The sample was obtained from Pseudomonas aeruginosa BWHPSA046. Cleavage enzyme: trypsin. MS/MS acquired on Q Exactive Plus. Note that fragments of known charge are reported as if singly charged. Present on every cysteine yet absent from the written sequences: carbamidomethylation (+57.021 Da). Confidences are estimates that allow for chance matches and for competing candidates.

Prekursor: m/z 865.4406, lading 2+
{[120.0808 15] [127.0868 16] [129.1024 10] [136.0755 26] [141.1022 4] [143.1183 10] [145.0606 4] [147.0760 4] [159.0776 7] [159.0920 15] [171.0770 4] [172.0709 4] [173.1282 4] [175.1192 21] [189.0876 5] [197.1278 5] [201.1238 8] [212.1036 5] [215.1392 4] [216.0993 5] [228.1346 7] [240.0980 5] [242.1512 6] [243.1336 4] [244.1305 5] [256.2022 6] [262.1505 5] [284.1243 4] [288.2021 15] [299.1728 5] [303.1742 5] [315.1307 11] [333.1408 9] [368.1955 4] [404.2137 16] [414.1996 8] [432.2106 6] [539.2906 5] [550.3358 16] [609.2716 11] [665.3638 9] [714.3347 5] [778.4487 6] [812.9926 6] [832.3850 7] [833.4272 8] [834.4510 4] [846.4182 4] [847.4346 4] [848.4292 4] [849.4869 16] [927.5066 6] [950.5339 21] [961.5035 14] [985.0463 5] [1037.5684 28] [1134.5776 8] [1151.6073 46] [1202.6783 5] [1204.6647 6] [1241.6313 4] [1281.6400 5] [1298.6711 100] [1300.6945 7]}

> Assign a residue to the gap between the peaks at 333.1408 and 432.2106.
The peaks are 99.0698 apart, matching valine (V) with residue mass 99.0684.

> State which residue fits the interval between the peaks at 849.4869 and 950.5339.
gap=101.0470; residue=threonine (T); residue mass=101.0477

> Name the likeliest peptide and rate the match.
TSSGVFNSTAIDYVLR (0.99)

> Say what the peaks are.
| m/z | ion |
|---|---|
| 1298.6711 | y11 |
| 1151.6073 | y10 |
| 1037.5684 | y9 |
| 136.0755 | imm(Y) |
| 175.1192 | y1 |
| 950.5339 | y8 |
| 404.2137 | a5 |
| 550.3358 | y4 |
| 849.4869 | y7 |
| 120.0808 | imm(F) |
| 288.2021 | y2 |
| 315.1307 | b4-H2O |
| 333.1408 | b4 |
| 665.3638 | y5 |
| 414.1996 | b5-H2O |
| 1134.5776 | y10-NH3 |
| 432.2106 | b5 |
| 778.4487 | y6 |
| 189.0876 | b2 |
| 1281.6400 | y11-NH3 |
| 244.1305 | int(SGV) |
| 171.0770 | b2-H2O |
| 145.0606 | int(SG) |

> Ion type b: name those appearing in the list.
b2, b4 and b5.